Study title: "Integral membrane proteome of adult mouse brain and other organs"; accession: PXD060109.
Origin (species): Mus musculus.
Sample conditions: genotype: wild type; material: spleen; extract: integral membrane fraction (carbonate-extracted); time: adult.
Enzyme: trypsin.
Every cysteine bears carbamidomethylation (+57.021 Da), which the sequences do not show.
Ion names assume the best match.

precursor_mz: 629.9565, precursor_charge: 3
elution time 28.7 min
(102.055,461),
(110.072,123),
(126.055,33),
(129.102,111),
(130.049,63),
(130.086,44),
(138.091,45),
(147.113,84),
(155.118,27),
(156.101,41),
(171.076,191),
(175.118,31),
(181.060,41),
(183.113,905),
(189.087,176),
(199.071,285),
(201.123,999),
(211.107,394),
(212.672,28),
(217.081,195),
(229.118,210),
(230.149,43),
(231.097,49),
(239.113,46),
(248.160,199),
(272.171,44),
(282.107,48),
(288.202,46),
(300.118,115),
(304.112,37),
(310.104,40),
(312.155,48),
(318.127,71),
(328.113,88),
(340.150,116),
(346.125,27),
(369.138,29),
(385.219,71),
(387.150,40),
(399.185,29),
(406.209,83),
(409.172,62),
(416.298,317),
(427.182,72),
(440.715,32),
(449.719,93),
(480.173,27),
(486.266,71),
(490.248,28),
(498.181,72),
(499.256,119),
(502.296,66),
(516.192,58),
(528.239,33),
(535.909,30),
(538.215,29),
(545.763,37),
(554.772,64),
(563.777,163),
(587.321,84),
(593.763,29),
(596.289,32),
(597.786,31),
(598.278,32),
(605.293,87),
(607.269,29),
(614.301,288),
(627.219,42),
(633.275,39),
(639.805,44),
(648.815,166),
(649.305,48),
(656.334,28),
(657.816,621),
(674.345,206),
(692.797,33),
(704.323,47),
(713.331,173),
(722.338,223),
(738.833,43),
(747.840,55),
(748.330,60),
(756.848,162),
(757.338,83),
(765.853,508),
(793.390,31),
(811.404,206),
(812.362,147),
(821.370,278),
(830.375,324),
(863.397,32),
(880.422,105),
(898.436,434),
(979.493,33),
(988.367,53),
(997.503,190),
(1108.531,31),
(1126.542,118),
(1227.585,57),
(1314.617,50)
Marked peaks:
147.113: y1 +K
248.160: y2 +T
385.219: y3 +H
486.266: y4 +T
674.345: y6 +ST
811.404: y7 +H
406.209: y7^2
898.436: y8 +S
449.719: y8^2
997.503: y9 +V
499.256: y9^2
1126.542: y10 +E
563.777: y10^2
1227.585: y11 +T
614.301: y11^2
1314.617: y12 +S
657.816: y12^2
722.338: y13^2 +E
765.853: y14^2 +S
830.375: y15^2 +E
229.118: b2 +EV
129.102: y1-18
130.086: y1-17
230.149: y2-18
656.334: y6-18
793.390: y7-18
880.422: y8-18
440.715: y8-18^2
979.493: y9-18
490.248: y9-18^2
1108.531: y10-18
554.772: y10-18^2
605.293: y11-18^2
648.815: y12-18^2
649.305: y12-17^2
713.331: y13-18^2
756.848: y14-18^2
757.338: y14-17^2
821.370: y15-18^2
211.107: b2-18
340.150: b3-18
427.182: b4-18
692.797: b13-18^2
102.055: a1
201.123: a2
171.076: int ST-18
189.087: int ST
199.071: int ES-18
217.081: int ES
231.097: int TE
239.113: int TH
300.118: int EST-18
304.112: int SES
318.127: int EST
328.113: int ESE-18
346.125: int ESE
110.072: imm H
Likeliest peptide: EVESESTEVSHSTTHTK, probability 0.99
Elemental formula: C76H122N22O34 | Precursor mass error: -0.9 ppm | Bonds covered: 14 of 16 | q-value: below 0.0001 | Source protein: Adhesion G protein-coupled receptor E4 (Adgre4, Q91ZE5) | Protein's organism: Mus musculus | Measured neutral mass: 1886.848 Da | Residues the ladder does not order: E1-V2, S12-T13